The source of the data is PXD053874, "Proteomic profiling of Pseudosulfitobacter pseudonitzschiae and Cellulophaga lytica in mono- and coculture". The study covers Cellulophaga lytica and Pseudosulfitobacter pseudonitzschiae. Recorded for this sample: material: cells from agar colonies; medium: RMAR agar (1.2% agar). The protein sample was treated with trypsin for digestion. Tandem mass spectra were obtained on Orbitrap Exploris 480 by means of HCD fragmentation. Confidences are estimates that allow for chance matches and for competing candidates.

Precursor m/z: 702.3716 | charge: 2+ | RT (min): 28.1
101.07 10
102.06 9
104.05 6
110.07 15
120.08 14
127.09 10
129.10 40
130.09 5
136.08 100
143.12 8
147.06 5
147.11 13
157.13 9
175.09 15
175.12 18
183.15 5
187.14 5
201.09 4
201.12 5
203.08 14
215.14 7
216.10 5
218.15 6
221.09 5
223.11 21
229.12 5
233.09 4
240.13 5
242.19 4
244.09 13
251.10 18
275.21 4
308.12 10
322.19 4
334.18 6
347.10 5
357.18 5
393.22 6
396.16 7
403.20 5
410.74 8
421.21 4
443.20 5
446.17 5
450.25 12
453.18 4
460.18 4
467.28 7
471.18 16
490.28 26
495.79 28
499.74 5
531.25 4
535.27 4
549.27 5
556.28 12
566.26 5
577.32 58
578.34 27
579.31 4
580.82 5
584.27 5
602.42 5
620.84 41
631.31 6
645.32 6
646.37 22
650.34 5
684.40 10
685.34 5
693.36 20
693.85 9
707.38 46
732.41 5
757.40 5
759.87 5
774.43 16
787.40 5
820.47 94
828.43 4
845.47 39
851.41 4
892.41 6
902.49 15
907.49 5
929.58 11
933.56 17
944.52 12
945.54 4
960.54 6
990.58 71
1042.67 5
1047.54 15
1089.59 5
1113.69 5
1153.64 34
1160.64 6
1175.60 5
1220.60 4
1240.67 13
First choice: YSYGILEKQFR
Assignment confidence: 99%
Chemical formula: C66H98N16O18; Monoisotopic mass: 1402.7245 Da; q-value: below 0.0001; Protein match: Small ribosomal subunit protein uS4 (rpsD, F0RF17); Position in protein: 60-70; Order taken from the database: none
Ions assigned:
immonium Q: 101.07
immonium E: 102.06
immonium F: 120.08
immonium Y: 136.08
y(1): 175.12
YG internal: 221.09
a(2): 223.11
b(2)-H2O: 233.09
b(2): 251.10
SYG internal: 308.12
y(2): 322.19
YGI internal: 334.18
b(3)-H2O: 396.16
y(6)++: 410.74
SYGI internal: 421.21
a(4): 443.20
y(3): 450.25
b(4)-H2O: 453.18
y(7)++: 467.28
b(4): 471.18
y(8)++: 495.79
a(5): 556.28
b(5)-H2O: 566.26
y(9)++: 577.32
y(4): 578.34
b(5): 584.27
y(10)++: 620.84
precursor-H2O++: 693.36
precursor-NH3++: 693.85
y(5): 707.38
y(6): 820.47
y(7): 933.56
y(8): 990.58
y(9): 1153.64
y(10): 1240.67